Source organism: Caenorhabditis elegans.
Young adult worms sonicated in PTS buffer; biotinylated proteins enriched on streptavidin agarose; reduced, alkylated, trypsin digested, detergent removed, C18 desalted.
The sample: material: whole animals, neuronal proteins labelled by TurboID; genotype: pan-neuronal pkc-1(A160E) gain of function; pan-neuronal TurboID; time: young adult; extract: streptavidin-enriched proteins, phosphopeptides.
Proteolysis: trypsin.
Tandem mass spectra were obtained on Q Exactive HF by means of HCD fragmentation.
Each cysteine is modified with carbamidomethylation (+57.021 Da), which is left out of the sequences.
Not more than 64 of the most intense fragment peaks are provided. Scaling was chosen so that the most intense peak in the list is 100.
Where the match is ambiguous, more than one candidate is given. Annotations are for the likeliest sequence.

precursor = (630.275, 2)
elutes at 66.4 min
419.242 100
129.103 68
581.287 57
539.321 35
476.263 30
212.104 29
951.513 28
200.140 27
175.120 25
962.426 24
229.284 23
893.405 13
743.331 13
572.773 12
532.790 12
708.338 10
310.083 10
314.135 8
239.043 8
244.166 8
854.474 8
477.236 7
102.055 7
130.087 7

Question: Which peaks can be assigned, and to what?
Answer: 175.120 -> y(1) +R, 419.242 -> y(3) +PF, 708.338 -> y(6) +SSD, 200.140 -> b(2) +KA, 743.331 -> b(8)-98, 581.287 -> p-98^2, 239.043 -> internal AS(ph)

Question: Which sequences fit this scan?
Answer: KAS(ph)NASSDPFR [high, 95%]